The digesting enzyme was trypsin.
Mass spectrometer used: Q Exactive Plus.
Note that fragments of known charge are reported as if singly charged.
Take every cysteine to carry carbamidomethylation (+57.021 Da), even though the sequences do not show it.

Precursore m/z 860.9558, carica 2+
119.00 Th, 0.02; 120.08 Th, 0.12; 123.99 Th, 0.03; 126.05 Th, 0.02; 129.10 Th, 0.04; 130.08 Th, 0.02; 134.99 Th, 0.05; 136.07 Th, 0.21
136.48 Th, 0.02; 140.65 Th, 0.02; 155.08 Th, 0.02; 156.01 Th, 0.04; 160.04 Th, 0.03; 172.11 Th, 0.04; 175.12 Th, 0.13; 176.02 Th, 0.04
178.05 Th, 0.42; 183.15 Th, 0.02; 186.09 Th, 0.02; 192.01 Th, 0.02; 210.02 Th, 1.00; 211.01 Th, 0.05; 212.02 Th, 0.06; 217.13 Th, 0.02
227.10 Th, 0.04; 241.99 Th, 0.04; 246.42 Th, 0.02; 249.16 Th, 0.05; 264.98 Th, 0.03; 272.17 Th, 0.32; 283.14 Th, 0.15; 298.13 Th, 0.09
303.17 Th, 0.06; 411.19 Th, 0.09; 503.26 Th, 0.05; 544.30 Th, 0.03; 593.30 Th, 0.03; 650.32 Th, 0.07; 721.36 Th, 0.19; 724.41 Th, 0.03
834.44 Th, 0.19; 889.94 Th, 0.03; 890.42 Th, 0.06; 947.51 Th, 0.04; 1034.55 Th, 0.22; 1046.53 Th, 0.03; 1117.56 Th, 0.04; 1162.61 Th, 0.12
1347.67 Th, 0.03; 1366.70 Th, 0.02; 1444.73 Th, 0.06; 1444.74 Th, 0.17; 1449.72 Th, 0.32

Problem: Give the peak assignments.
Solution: {"y9": 1034.55, "immonium Y": 136.07, "y7": 834.44, "y6": 721.36, "y13": 1444.74, "int. PGQ": 283.14, "y1": 175.12, "immonium F": 120.08, "y10": 1162.61, "int. PGQQ": 411.19, "y5": 650.32, "y2": 303.17, "a2": 249.16, "y4": 503.26, "y8": 947.51}

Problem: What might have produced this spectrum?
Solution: YLPGQQSLLAFAEQR
Match probability: 0.99

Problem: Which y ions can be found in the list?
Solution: y1, y2, y4, y5, y6, y7, y8, y9, y10 and y13.

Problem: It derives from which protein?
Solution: Sialidase-2 (NEU2, Q9Y3R4), residues 27 to 41.

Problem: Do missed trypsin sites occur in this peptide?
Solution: Missed cleavages: none.

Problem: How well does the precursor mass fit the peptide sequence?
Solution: Theoretical m/z = 860.9545, thus error = +1.5 ppm.